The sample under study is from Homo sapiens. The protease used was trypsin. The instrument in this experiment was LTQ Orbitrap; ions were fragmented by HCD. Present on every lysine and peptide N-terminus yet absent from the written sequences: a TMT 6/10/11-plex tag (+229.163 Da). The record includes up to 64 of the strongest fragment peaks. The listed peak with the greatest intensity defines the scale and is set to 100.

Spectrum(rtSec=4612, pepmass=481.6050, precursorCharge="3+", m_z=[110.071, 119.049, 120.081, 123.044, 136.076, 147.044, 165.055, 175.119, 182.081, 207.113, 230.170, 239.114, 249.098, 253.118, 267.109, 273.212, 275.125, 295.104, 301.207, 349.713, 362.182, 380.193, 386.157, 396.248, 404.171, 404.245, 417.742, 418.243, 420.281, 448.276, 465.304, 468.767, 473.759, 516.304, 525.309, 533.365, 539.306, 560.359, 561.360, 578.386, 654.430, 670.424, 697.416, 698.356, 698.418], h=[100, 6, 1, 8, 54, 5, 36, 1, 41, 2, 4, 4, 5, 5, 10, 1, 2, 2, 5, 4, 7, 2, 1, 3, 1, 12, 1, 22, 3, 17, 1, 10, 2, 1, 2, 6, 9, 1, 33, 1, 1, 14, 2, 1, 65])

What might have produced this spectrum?
AFIHHELLAY (almost certain, 99%)

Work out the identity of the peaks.
y(1) = 182.081, y(2) = 253.118, b(1) = 301.207, b(2) = 448.276, b(3) = 561.360, b(4) = 698.418, b(4)^2 = 349.713, b(5)^2 = 418.243, b(7)^2 = 539.306, b(6)-H2O^2 = 473.759, a(1) = 273.212, a(2) = 420.281, a(3) = 533.365, a(4) = 670.424, HE-CO internal = 239.114, HE-H2O internal = 249.098, HE internal = 267.109, HH internal = 275.125, HEL-H2O internal = 362.182, HEL internal = 380.193, HHE-H2O internal = 386.157, HHE internal = 404.171, imm(H) = 110.071, imm(F) = 120.081, imm(Y) = 136.076, intact tag = 230.170

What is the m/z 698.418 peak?
The signal at m/z 698.418 corresponds to b(4), namely the first 4 residues (AFIH), charge 1+.